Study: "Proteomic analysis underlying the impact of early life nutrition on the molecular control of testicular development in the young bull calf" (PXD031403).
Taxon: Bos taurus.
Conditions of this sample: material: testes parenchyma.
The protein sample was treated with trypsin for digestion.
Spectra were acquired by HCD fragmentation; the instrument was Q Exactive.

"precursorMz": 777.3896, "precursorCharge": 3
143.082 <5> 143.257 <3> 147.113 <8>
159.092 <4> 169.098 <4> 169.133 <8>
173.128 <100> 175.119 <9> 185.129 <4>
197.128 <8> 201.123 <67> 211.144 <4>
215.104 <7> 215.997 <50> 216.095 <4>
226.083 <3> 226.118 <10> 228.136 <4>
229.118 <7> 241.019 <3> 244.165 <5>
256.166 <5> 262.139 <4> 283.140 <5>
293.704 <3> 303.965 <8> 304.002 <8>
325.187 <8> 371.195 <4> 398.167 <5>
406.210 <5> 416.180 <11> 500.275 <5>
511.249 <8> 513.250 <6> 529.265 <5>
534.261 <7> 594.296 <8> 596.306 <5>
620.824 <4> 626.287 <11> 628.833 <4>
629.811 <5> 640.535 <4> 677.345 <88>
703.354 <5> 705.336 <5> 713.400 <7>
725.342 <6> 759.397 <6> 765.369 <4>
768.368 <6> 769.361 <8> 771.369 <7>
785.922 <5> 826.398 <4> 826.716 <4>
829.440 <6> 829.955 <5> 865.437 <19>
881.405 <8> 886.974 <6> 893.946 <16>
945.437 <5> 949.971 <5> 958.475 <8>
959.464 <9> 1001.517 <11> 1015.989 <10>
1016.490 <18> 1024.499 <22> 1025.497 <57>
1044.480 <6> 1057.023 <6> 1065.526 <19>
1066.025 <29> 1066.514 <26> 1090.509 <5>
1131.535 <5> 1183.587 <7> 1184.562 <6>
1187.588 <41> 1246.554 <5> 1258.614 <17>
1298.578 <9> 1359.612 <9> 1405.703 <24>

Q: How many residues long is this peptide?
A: It contains 21 residues.

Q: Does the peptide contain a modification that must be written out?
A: No, none to report.

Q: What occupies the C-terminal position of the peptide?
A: The residue is lysine (K).

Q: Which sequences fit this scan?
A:
#1 TVVDEGPQVFAPLSEENENKK	99%

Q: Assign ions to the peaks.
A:
mz,ion
147.113,y1
173.128,a2
201.123,b2
283.140,int GPQ
325.187,int PQV
500.275,y4-H2O
594.296,y10(2+)
620.824,y11-H2O(2+)
629.811,y11(2+)
703.354,y12(2+)
826.398,b8
865.437,y15(2+)
893.946,y16(2+)
949.971,y17-NH3(2+)
958.475,y17(2+)
1015.989,y18(2+)
1016.490,y18(2+) isotope
1057.023,y19-NH3(2+)
1065.526,y19(2+)
1066.025,y19(2+) isotope
1187.588,y10
1258.614,y11
1405.703,y12
Likely also present: AALDGTPGMIGYGMAK, charge 2, m/z 776.88; its peaks: b2 143.082, b3 256.166, b4 371.195, y4 406.210, b6 529.265, y10 1024.499